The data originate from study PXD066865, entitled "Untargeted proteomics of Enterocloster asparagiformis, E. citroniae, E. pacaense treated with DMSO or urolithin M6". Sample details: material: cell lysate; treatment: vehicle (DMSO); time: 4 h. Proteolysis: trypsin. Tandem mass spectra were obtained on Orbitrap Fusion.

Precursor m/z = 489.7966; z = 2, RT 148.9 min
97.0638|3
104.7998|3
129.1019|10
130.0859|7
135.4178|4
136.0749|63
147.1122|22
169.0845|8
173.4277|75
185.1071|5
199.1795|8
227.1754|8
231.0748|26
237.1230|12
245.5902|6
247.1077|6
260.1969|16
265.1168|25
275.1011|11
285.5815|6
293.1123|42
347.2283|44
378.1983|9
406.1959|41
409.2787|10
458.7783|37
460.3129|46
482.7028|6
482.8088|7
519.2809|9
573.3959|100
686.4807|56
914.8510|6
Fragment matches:
147.1122 → y1 +K
260.1969 → y2 +L
347.2283 → y3 +S
460.3129 → y4 +L
573.3959 → y5 +L
686.4807 → y6 +L
293.1123 → b2 +[Formyl]-TY
406.1959 → b3 +L
519.2809 → b4 +L
129.1019 → y1-H2O
130.0859 → y1-NH3
275.1011 → b2-H2O
265.1168 → a2
378.1983 → a3
199.1795 → int(LL-CO)
227.1754 → int(LL)
136.0749 → immonium Y
Match: [Formyl]-TYLLLSLK (confidence 85%) or T[Formyl]YLLLSLK (confidence 5%)
Too few site-determining ions to place the modification firmly.
Elemental formula: C47H79N9O13
Theoretical neutral mass: 977.5797 Da
Mass error: -1.1 ppm
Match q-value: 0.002
Observed mass: 977.579 Da
Order not shown by the fragments: T1-Y2